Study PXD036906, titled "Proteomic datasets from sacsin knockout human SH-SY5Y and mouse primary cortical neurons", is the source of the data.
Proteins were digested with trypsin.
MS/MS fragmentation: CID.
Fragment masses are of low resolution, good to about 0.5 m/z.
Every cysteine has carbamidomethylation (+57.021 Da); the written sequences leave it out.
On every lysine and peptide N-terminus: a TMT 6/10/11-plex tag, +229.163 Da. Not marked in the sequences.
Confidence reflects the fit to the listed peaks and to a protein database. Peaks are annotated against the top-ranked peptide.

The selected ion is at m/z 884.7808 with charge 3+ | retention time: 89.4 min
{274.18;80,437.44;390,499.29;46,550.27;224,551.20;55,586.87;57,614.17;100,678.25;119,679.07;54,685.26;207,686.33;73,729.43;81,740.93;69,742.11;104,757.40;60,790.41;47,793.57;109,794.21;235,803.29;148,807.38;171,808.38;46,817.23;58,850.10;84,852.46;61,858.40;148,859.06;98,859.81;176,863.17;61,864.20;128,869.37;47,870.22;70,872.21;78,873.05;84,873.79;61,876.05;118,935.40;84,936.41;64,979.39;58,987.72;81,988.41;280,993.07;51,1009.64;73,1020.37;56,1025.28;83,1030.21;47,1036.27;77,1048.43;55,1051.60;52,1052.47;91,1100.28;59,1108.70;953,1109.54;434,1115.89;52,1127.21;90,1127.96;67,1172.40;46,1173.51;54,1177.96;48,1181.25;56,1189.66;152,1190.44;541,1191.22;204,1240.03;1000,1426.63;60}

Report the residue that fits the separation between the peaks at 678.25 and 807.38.
A difference of 129.13 is observed; it matches glutamate (E), residue mass 129.04.

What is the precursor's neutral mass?
Mass (neutral) 2651.321 Da, computed as (m/z − 1.00728) × 3.

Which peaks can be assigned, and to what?
1240.03 b(22)^2 | 1108.70 b(20)^2 | 1190.44 b(21)^2 | 437.44 y(3) | 988.41 b(18)^2 | 550.27 y(4) | 685.26 b(7) | 859.81 b(16)^2 | 807.38 y(6) | 803.29 b(15)^2 | 678.25 y(5) | 742.11 b(8) | 614.17 b(6) | 1052.47 b(19)^2 | 935.40 y(7) | 1025.28 b(10) | 729.43 b(14)-H2O^2 | 274.18 y(2) | 686.33 b(7) isotope | 740.93 y(12)^2 | 936.41 y(7) isotope | 586.87 b(11)^2 | 551.20 y(4) isotope | 1048.43 y(8) | 679.07 y(5) isotope | 808.38 y(6) isotope | 1172.40 b(11)

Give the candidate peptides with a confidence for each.
GAGAGAAGPWFSSEELQEQLYVR (0.99)

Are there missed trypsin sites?
No site was missed.

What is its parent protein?
Cadherin EGF LAG seven-pass G-type receptor 3 (Celsr3, Q91ZI0), residues 1328 to 1350.

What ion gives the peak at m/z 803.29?
m/z 803.29 corresponds to b(15)^2, i.e. the first 15 residues (GAGAGAAGPWFSSEE), charge 2+.

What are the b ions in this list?
b6, b7, b8, b10, b11, b15, b16, b18, b19, b20, b21 and b22.